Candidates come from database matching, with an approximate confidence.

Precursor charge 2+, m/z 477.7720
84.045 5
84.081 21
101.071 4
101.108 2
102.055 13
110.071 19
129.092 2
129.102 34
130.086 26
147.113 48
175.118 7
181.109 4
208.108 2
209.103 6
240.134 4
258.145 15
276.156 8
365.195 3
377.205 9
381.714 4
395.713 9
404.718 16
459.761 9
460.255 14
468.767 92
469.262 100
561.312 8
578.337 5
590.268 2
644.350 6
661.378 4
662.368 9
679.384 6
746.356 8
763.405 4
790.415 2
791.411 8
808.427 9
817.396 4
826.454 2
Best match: QPRPVTEK
ID confidence: high, 90%
Mods: none
Molecular formula: C41H71N13O13
Matched intensity: 83%
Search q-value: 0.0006
Species: Nasonia vitripennis
Precursor neutral mass: 953.529 Da
Order taken from the database: Q1-V5
Interpreted peaks:
* 469.262 = prec-NH3²⁺
* 468.767 = prec-H2O²⁺
* 147.113 = y(1)
* 129.102 = y(1)-H2O
* 130.086 = y(1)-NH3
* 84.081 = Imm-K-NH3
* 404.718 = b(7)²⁺
* 258.145 = y(2)-H2O
* 102.055 = Imm-E
* 377.205 = y(3)
* 395.713 = b(7)-H2O²⁺
* 662.368 = b(6)-NH3
* 808.427 = b(7)
* 561.312 = b(5)-NH3
* 276.156 = y(2)
* 791.411 = b(7)-NH3
* 679.384 = b(6)
* 578.337 = b(5)
* 84.045 = Imm-E-H2O
* 101.071 = a(1)
* 661.378 = b(6)-H2O
* 365.195 = b(3)-NH3
* 208.108 = b(2)-H2O
* 790.415 = b(7)-H2O
* 101.108 = Imm-K

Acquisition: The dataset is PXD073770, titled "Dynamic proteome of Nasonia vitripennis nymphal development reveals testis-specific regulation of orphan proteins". Sample from Nasonia vitripennis. Proteolytic enzyme: trypsin. The peptides were measured on Q Exactive HF.